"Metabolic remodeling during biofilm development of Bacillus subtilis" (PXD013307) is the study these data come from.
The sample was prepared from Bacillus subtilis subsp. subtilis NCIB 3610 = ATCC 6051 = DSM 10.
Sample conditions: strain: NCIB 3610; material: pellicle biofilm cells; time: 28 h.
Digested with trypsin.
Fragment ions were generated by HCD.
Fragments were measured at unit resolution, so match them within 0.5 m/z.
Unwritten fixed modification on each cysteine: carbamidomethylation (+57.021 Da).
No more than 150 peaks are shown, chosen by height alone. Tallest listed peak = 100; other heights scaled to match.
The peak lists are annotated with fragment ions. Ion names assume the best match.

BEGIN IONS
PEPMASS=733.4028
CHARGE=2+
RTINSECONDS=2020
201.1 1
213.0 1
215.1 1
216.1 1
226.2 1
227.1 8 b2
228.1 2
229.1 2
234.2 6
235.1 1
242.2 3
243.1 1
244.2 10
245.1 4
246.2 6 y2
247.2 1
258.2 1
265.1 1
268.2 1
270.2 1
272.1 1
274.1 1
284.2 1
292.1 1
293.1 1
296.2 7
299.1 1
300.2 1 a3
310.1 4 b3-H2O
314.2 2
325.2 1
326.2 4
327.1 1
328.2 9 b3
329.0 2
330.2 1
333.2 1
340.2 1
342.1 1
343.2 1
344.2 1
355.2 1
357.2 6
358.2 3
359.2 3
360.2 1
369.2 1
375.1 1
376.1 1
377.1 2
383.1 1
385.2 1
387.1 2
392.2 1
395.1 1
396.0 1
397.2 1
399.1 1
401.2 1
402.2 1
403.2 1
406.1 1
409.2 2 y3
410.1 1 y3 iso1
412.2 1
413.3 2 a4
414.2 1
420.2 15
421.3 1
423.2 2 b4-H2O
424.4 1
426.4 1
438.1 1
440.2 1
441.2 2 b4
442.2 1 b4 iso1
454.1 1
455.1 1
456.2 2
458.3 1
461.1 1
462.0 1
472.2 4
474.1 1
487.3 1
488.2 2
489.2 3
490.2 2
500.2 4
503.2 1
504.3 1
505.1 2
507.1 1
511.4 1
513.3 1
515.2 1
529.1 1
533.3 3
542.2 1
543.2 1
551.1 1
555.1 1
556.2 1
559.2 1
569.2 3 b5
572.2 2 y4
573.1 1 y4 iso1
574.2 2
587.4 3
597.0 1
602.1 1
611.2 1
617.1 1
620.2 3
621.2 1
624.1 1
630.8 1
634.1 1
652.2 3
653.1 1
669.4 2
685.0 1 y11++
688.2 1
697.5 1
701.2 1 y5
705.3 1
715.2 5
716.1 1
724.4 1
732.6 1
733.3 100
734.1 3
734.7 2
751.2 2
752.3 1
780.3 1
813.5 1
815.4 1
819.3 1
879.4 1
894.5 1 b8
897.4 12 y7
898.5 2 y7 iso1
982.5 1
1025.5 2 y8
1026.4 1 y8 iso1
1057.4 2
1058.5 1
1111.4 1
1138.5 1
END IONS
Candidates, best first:
1) PETLKPVEYYVK - very strong
Error: +3.1 ppm | Intensity explained: 18% | From protein: Uracil phosphoribosyltransferase (upp, P39149) | Residues: 106-117 | Precursor neutral mass: 1464.791 Da | Peptide ends: one end was not made by the enzyme | Residues whose order the peaks leave open: P6-V7, V11-K12